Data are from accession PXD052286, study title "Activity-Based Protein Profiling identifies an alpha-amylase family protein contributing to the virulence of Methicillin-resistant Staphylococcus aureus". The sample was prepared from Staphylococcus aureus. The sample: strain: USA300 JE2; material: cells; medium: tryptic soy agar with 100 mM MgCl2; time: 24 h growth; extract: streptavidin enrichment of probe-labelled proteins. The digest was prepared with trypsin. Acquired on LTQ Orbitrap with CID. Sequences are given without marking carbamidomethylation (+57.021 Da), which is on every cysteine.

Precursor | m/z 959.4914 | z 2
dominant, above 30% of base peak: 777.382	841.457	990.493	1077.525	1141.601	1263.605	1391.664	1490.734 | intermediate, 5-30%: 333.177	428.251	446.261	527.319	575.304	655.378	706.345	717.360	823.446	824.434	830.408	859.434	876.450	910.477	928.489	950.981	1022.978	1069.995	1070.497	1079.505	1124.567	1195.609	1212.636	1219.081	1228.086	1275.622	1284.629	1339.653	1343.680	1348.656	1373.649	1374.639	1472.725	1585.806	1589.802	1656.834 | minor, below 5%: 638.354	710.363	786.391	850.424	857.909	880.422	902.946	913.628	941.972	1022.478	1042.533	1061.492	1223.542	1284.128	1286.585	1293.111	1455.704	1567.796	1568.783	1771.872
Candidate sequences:
  ISQVVQWSNVAMEIADK: 0.99
PTMs: none | Error: +0.9 ppm | Protein match: UPF0478 protein SAV1739 (SAV1739, Q99TC5) | Residues: 115-131 | Taxon: Staphylococcus aureus | Precursor neutral mass: 1916.968 Da
Identified fragments:
y3	333.177
y4	446.261
y5	575.304
y6	706.345
y7	777.382
y8	876.450
y9	990.493
y10	1077.525
y11	1263.605
y12	1391.664
y13	1490.734
y14	1589.802
y15^2	859.434
y16^2	902.946
b4	428.251
b5	527.319
b6	655.378
b7	841.457
b8	928.489
b9	1042.533
b10	1141.601
b11	1212.636
b12	1343.680
b13	1472.725
b14	1585.806
b15	1656.834
b16	1771.872
y12-H2O	1373.649
y12-NH3	1374.639
y15-H2O^2	850.424
b6-NH3	638.354
b7-H2O	823.446
b7-NH3	824.434
b8-H2O	910.477
b10-NH3	1124.567
b11-NH3	1195.609
b13-NH3	1455.704
b14-H2O	1567.796
b14-NH3	1568.783
prec-NH3^2	950.981